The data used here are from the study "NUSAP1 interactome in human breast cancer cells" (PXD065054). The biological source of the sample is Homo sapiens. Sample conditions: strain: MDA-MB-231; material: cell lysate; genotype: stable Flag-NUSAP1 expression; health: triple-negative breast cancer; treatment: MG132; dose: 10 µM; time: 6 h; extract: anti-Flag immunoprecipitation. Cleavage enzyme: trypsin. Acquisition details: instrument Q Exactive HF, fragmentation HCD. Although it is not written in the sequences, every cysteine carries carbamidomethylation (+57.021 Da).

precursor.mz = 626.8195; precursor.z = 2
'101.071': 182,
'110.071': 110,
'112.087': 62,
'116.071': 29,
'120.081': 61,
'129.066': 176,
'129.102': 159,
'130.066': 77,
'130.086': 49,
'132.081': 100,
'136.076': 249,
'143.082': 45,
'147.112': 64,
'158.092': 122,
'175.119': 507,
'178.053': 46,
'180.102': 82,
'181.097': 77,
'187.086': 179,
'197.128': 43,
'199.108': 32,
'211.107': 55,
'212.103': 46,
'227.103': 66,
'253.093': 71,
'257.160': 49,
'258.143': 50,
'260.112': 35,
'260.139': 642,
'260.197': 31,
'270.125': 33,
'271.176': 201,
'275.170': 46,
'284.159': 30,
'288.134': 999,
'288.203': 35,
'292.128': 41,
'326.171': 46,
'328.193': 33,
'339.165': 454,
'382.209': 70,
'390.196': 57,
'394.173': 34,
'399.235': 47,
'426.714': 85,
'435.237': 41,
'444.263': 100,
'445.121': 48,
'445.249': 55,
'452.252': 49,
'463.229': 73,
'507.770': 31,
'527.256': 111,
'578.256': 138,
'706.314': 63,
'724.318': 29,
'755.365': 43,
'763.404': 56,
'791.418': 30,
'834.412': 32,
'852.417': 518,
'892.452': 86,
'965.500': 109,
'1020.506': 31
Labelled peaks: y1 +K at 147.112, y2 +Q at 275.170, y3 +D at 390.196, y4 +H at 527.256, y6 +EV at 755.365, y7 +P at 852.417, y7(2+) at 426.714, y8 +I at 965.500, b2 +TW at 288.134, y1-H2O at 129.102, y1-NH3 at 130.086, y2-H2O at 257.160, y2-NH3 at 258.143, y7-H2O at 834.412, b2-H2O at 270.125, a2 at 260.139, int(PE-CO) at 199.108, int(PE) at 227.103, int(HD) at 253.093, int(PEV) at 326.171, int(PEVH) at 463.229, int(PEVHD) at 578.256, int(PEVHDQ) at 706.314, imm Q at 101.071, imm H at 110.071
Interpretation: TWIPEVHDQK - 0.99
Molecular formula: C57H85N15O17; Precursor mass error: -0.3 ppm; Matched intensity: 52%; Bond coverage: 7 of 9; Precursor neutral mass: 1251.624 Da; Residues whose order the peaks leave open: T1-W2, E5-V6